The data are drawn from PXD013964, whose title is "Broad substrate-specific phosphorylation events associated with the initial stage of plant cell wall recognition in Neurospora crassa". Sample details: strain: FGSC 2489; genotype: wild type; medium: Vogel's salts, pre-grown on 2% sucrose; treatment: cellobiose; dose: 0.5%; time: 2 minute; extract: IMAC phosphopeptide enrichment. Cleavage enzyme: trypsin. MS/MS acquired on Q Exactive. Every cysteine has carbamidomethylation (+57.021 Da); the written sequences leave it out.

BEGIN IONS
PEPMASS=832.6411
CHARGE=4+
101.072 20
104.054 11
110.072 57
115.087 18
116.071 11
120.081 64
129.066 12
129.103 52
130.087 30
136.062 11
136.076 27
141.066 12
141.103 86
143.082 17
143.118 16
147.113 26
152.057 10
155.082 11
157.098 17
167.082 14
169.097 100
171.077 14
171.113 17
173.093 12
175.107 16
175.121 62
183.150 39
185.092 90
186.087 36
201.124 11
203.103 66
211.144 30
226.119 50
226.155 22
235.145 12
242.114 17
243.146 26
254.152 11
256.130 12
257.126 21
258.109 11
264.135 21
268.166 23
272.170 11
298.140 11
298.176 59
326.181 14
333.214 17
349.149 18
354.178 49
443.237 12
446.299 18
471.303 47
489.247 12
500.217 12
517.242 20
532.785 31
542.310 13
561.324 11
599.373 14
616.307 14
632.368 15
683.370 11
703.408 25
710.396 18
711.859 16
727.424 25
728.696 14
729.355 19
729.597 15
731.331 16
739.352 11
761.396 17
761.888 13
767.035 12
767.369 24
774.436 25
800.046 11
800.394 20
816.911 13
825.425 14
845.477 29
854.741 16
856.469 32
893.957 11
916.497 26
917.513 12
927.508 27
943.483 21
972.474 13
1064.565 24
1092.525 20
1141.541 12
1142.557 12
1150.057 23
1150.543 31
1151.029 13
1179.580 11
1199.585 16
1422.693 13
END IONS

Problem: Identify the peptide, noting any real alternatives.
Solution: TTIPAGQYVDAES(ph)QHQVGSVDHAEQQPAKR (firm, 98%)

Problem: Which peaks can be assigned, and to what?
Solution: 101.072 [imm Q] | 110.072 [imm H] | 136.076 [imm Y] | 175.107 [a2] | 175.121 [y1] | 185.092 [b2-H2O] | 203.103 [b2] | 226.119 [PAG internal] | 243.146 [y6 3+] | 257.126 [AGQ internal] | 298.176 [b3-H2O] | 354.178 [QQP internal] | 471.303 [y4] | 517.242 [PAGQY internal] | 532.785 [y9 2+] | 599.373 [y5] | 616.307 [PAGQYV internal] | 710.396 [y6-NH3] | 711.859 [y13 2+] | 727.424 [y6] | 761.396 [y14 2+] | 816.911 [y15-NH3 2+] | 825.425 [y15 2+] | 856.469 [y7] | 893.957 [y16 2+] | 927.508 [y8] | 1064.565 [y9] | 1092.525 [y20-H3PO4 2+] | 1141.541 [y20 2+] | 1150.057 [y21-H3PO4 2+] | 1179.580 [y10] | 1199.585 [y22-H3PO4 2+] | 1422.693 [y13]

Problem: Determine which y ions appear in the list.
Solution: y1, y4, y5, y6, y7, y8, y9, y10, y13, y14, y15, y16 and y20.

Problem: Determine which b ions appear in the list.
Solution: b2.